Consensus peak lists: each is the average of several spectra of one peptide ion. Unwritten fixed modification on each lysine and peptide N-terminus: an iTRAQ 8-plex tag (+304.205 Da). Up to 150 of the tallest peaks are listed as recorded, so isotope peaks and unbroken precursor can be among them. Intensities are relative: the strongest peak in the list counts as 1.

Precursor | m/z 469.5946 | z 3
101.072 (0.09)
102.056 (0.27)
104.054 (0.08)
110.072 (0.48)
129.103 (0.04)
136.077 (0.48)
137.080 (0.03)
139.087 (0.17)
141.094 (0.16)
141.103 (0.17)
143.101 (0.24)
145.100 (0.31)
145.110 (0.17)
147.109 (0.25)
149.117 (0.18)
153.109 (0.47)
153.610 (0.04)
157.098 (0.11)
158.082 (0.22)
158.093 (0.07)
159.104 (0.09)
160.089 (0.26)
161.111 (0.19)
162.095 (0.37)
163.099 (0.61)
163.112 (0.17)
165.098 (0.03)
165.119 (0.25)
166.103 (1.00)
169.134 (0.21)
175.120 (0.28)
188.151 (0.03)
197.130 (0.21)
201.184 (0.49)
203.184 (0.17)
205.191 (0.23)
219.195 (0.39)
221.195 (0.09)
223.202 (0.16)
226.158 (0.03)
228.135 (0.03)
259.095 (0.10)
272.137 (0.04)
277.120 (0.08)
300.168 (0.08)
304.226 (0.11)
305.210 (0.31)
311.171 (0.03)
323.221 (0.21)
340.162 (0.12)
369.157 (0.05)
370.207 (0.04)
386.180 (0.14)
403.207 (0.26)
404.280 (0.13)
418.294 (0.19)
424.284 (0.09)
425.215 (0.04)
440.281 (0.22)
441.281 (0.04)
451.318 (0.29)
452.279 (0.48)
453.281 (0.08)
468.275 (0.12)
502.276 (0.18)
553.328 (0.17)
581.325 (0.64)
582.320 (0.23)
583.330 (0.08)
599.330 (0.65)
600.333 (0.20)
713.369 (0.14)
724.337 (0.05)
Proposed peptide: FEINPVNNR
ID confidence: almost certain
PTMs: only the fixed ones
Molecular formula: C55[13C]7H99N18[15N]O18
Theoretical neutral mass: 1405.7621 Da
Share of listed intensity explained: 30%
Source protein: Peptide chain release factor RF2 (prfB, P07012)
Location: 2-10
Species: Escherichia coli
Residues the ladder does not order: none
Fragment matches:
102.06 → imm. E
158.09 → y1-NH3
175.12 → y1
272.14 → y2-NH3
300.17 → y5++
305.21 → intact tag
311.17 → int(NPV)
386.18 → y3-NH3
403.21 → y3
424.28 → a1
425.22 → int(NPVN)
452.28 → b1
453.28 → b1 13C
502.28 → y4
553.33 → a2
581.33 → b2
582.32 → b2 13C
583.33 → b2 13C2
599.33 → y5
600.33 → y5 13C
713.37 → y6

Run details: The material is from Escherichia coli. Ions fragmented via HCD.